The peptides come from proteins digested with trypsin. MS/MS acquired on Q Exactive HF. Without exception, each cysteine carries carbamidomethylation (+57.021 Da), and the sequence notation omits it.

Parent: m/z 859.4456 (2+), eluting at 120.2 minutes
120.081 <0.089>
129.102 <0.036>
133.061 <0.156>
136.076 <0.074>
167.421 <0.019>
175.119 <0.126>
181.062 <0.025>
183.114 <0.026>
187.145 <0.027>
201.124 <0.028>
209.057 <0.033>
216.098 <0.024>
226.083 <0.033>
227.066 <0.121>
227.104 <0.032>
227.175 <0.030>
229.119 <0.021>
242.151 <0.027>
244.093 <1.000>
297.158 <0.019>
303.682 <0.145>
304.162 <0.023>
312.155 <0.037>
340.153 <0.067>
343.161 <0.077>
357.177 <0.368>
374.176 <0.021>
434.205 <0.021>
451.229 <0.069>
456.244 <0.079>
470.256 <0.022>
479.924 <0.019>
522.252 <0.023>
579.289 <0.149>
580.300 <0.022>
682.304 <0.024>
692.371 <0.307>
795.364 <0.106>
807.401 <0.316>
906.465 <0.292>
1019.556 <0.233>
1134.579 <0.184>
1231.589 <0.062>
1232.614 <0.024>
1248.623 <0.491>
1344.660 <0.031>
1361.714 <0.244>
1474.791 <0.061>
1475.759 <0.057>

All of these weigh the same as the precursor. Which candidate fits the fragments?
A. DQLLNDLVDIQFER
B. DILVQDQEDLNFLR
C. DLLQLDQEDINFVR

(A)
b and y ions with a match: 15 for A, 3 for B and 4 for C.

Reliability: 0.99
Fragment annotation:
175.12	y1
304.16	y2
451.23	y3
579.29	y4
692.37	y5
807.40	y6
906.47	y7
1019.56	y8
1134.58	y9
1248.62	y10
1361.71	y11
1474.79	y12
244.09	b2
357.18	b3
470.26	b4
434.21	y3-NH3
1231.59	y10-NH3
226.08	b2-H2O
227.07	b2-NH3
340.15	b3-NH3
682.30	b6-NH3
216.10	a2
201.12	int DL-CO
227.18	int LL
229.12	int DL
242.15	int QL
343.16	int LND
456.24	int LLND
120.08	imm F